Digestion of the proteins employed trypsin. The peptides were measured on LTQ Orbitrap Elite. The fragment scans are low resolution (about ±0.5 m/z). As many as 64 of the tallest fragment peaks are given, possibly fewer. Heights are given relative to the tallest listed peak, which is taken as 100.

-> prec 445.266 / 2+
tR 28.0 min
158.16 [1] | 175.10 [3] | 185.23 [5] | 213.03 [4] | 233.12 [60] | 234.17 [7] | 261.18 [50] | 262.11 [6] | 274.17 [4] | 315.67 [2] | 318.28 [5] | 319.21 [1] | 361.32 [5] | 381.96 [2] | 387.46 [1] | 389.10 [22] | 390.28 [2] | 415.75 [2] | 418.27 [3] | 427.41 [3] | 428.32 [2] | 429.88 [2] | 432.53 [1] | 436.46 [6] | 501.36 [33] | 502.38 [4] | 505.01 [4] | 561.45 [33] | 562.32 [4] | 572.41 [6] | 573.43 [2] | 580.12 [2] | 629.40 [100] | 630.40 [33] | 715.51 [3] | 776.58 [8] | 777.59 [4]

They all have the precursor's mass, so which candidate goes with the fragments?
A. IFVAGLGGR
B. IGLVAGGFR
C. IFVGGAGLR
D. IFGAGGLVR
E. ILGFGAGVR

D

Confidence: 99%
Peak annotations: y1 (175.10) | a2 (233.12) | b2 (261.18) | y2 (274.17) | b3 (318.28) | a4 (361.32) | b4 or y8 2+ (389.10) | a5 (418.27) | y4-NH3 (427.41) | precursor-H2O 2+ (436.46) | y5 (501.36) | y5 isotope (502.38) | y6 (572.41) | y6 isotope (573.43) | y7 (629.40) | y7 isotope (630.40) | b8 (715.51) | y8 (776.58) | y8 isotope (777.59)